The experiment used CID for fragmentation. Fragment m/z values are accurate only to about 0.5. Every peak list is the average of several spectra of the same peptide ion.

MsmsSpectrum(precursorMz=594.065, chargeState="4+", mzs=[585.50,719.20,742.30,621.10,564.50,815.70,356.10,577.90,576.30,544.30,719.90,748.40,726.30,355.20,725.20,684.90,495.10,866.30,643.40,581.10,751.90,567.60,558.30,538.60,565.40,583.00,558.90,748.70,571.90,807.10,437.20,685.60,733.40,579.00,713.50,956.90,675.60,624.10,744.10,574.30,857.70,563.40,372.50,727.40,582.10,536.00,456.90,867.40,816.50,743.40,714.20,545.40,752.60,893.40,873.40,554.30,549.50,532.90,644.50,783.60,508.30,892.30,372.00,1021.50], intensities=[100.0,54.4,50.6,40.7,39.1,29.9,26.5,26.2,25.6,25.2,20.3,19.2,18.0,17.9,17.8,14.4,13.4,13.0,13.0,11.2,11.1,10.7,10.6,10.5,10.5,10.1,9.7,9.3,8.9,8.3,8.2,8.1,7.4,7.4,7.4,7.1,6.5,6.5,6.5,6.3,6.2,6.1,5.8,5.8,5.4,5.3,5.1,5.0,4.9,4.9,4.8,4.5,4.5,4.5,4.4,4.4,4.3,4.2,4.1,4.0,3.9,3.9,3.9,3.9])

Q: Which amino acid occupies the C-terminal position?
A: It is lysine (K).

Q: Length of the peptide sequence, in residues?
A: 20 residues.

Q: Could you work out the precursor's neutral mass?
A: Mass (neutral) 2372.231 Da, computed as (m/z − 1.00728) × 4.

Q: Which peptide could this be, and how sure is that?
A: {"LSLEEATFNQIIM(ox)ELDILHK": "99%"}

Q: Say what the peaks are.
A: y12++ (742.30) | y10++ (621.10) | y9++ (564.50) | y13++ (815.70) | y14+++ (577.90) | y13+++ or a5 (544.30) | b7-H2O (726.30) | y18+++ (725.20) | y11++ (684.90) | y12+++ (495.10) | y14++ or b15-H2O++ (866.30) | b6 (643.40) | b10++ (567.60) | b10-H2O++ (558.30) | b7-H2O isotope (727.40) | b8-H2O (873.40) | b5-H2O (554.30) | b6 isotope (644.50)